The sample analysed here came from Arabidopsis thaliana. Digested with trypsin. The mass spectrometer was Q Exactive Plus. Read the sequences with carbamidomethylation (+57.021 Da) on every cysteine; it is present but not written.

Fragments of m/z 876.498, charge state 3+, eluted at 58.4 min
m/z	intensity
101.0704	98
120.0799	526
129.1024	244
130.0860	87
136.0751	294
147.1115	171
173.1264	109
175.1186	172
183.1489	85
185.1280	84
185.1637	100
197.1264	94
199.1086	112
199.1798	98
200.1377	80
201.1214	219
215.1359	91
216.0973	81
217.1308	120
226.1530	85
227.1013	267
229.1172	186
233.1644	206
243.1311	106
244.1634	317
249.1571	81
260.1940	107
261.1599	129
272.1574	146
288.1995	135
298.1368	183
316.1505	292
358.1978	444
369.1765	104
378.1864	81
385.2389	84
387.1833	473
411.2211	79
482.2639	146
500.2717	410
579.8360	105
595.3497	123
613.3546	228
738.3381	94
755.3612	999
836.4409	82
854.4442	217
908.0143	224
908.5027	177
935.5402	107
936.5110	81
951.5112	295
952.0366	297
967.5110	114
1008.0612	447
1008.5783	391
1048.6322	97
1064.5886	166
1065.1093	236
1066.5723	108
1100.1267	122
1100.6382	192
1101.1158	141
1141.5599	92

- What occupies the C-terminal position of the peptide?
  It is lysine (K).

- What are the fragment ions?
  y1 +K = 147.1115 | y2 +P = 244.1634 | y7 = 755.3612 | y7++ = 378.1864 | y8 +V = 854.4442 | y9 +L = 967.5110 | y17++ = 908.0143 | y18++ +S = 951.5112 | y19++ +I = 1008.0612 | y20++ +I = 1064.5886 | y21++ +A = 1100.1267 | b2 +ID = 229.1172 | b3 +S = 316.1505 | b5 +LA = 500.2717 | b6 +I = 613.3546 | y1-H2O = 129.1024 | y1-NH3 = 130.0860 | y2-H2O = 226.1530 | y7-NH3 = 738.3381 | y7-H2O++ = 369.1765 | y8-H2O = 836.4409 | b3-H2O = 298.1368 | b4-H2O = 411.2211 | b5-H2O = 482.2639 | b6-H2O = 595.3497 | a2 = 201.1214 | internal-LA = 185.1280 | internal-VP = 197.1264 | internal-PE-CO = 199.1086 | internal-PE = 227.1013 | internal-SLA = 272.1574 | internal-DSLA = 387.1833 | y21++ iso1 = 1100.6382

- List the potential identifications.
  IDSLAIISPGRPDIVLLVPENGNPK
Est. probability: 0.98

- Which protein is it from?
  Rho GDP-dissociation inhibitor 1 (GDI1, Q9SFC6), residues 109 to 133; number of other genes with the same peptide: 1.

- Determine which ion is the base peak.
  Assignment for m/z 755.3612: y7, i.e. the last 7 residues (PENGNPK), charge 1+.

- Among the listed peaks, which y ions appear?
  y1, y2, y7, y8, y9, y17, y18, y19, y20 and y21.

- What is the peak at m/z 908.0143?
  m/z 908.0143 is labelled y17++, which refers to the last 17 residues (PGRPDIVLLVPENGNPK), charge 2+.